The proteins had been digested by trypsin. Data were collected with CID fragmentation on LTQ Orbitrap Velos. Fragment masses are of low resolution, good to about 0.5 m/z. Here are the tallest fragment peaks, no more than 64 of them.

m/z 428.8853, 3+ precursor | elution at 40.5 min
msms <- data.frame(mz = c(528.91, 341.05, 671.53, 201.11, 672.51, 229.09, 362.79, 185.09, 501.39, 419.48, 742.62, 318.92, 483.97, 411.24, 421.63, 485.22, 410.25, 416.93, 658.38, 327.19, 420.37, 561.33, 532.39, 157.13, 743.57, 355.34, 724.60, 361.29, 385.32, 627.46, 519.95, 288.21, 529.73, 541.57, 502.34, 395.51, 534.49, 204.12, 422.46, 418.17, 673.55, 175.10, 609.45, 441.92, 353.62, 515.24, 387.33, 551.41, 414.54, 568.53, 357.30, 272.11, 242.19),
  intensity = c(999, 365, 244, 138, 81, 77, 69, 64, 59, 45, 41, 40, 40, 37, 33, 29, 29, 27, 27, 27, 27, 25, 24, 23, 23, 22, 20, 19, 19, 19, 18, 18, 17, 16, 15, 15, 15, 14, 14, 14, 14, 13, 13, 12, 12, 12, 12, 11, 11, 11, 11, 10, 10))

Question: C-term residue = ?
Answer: Lysine (K)

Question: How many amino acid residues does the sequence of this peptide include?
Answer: 12 amino acid residues.

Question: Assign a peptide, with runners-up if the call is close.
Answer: DISSHLAELDGK (very high)

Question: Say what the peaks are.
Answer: 561.33: y5, 485.22: y9(2+), 528.91: y10(2+), 229.09: b2, 327.19: b6(2+), 362.79: b7(2+), 483.97: b9(2+), 201.11: a2

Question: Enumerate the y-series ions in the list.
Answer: y5, y9 and y10.

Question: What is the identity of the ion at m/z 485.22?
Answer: That peak, m/z 485.22, is y9(2+): the last 9 residues (SHLAELDGK), charge 2+.

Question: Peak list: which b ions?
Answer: b2, b6, b7 and b9.

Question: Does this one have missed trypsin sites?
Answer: No missed sites.